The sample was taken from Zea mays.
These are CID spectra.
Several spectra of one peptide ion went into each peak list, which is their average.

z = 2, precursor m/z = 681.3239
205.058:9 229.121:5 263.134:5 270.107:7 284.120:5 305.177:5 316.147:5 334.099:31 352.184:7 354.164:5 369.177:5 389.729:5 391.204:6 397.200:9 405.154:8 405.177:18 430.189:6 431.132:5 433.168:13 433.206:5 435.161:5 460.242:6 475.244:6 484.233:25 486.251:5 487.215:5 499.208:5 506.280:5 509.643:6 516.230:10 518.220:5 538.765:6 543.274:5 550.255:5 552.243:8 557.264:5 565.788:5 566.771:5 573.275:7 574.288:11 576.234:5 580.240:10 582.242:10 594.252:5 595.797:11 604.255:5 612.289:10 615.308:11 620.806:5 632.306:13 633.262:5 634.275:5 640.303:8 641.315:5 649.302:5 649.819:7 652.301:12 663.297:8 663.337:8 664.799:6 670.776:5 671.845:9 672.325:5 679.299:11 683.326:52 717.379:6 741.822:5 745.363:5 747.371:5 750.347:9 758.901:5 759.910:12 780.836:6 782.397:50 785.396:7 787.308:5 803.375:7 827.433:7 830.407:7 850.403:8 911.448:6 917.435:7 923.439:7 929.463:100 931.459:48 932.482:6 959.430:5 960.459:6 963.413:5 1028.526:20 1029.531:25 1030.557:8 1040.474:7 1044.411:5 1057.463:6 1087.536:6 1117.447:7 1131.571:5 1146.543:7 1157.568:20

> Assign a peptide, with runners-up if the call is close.
GM[+15.9949]EVFVAQSYSK (near certain, 99%)

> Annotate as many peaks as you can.
205.058: b2+ | 270.107: b3-CH4SO+ | 334.099: b3+ | 369.177: b4-CH4SO+ | 397.200: y3+ | 405.177: a4+ | 433.168: b4+ | 475.244: internal EVFV | 484.233: y4+ | 516.230: b5-CH4SO+ | 552.243: a5+ | 580.240: b5+ | 612.289: y5+ | 615.308: b6-CH4SO+ | 672.325: prec-H2O++ | 679.299: b6+ | 683.326: y6+ | 750.347: b7+ | 782.397: y7+ | 911.448: y8-H2O+ | 929.463: y8+ | 1028.526: y9+ | 1029.531: y9+ M+1 | 1157.568: y10+

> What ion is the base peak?
m/z 929.463 represents y8+, namely the last 8 residues (FVAQSYSK), charge 1+.